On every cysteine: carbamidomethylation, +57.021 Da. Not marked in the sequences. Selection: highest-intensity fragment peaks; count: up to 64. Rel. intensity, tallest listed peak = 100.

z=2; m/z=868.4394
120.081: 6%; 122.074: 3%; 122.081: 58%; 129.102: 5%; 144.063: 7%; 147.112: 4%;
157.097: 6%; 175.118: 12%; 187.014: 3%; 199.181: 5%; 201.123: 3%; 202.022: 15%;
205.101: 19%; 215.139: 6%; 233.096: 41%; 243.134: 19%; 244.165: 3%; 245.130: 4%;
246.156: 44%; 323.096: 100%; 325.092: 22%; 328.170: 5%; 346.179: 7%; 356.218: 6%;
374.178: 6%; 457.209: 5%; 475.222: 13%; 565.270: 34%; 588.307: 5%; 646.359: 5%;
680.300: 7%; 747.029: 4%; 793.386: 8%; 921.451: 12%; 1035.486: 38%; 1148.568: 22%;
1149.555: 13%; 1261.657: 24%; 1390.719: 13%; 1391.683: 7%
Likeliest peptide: TMLELLNQLDGFDAR, probability 0.99
Modified residues: none
Calculated monoisotopic mass: 1734.8611 Da
Intensity explained: 55%
Bonds covered: 11 of 14
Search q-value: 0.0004
Residues whose order the peaks leave open: T1-M2, G11-D13
Fragment assignments: 175.118 = y1 +R, 246.156 = y2 +A, 565.270 = y5 +GFD, 680.300 = y6 +D, 793.386 = y7 +L, 921.451 = y8 +Q, 1035.486 = y9 +N, 1148.568 = y10 +L, 1261.657 = y11 +L, 233.096 = b2 +TM, 346.179 = b3 +L, 475.222 = b4 +E, 588.307 = b5 +L, 328.170 = b3-H2O, 457.209 = b4-H2O, 205.101 = a2, 215.139 = int(LE-CO), 243.134 = int(LE), 245.130 = int(ML), 356.218 = int(LEL), 374.178 = int(MLE), 120.081 = Imm-F

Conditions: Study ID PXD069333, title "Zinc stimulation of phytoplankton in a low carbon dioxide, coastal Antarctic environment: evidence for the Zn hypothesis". Conditions of this sample: organism: marine phytoplankton community (marine metagenome); material: seawater particulate biomass on GFF filter; setting: coastal Antarctic surface ocean, shipboard incubation; treatment: iron. The proteins had been digested by trypsin. Instrument = Orbitrap Fusion.